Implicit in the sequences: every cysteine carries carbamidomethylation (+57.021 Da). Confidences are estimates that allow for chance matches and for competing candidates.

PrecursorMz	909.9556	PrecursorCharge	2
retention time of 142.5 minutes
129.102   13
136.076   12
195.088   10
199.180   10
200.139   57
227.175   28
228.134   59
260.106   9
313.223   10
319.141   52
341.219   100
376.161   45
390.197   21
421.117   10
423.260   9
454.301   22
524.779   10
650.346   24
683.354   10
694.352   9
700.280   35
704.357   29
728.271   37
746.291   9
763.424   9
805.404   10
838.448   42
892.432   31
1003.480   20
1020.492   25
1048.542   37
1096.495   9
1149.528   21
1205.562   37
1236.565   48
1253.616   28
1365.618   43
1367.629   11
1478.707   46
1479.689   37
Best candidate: NLLLESEQSTSNLNEK
ID confidence: 0.99
Elemental formula: C75H127N21O31
Theoretical neutral mass: 1817.9007 Da
Mass error: -2.2 ppm
Source protein: Double-strand-break repair protein rad21 homolog (RAD21, O60216)
Position in protein: 190-205
Precursor neutral mass: 1817.897 Da
Peak annotations: y_1-H2O (129.102), int(LL-CO) (199.180), a_2 (200.139), int(LL) (227.175), b_2 (228.134), a_3 (313.223), b_3 (341.219), y_3 (390.197), b_4 (454.301), y_6 (704.357), y_7 (805.404), y_8 (892.432), y_9-NH3 (1003.480), y_9 (1020.492), y_10 (1149.528), y_11 (1236.565), y_12 (1365.618), y_13 (1478.707)

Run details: The specimen is from Homo sapiens. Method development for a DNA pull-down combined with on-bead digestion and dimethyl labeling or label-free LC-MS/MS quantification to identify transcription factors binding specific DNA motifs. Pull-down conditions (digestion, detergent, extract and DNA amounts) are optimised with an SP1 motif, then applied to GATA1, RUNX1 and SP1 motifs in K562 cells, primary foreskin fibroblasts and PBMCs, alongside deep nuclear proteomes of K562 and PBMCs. Recorded for this sample: material: peripheral blood mononuclear cell nuclear extract; treatment: none (nuclear proteome); extract: nuclear extract, FASP digest; method: label-free, SAX fractionation; fraction: SAX pH 8. For these spectra the fragmentation method was HCD.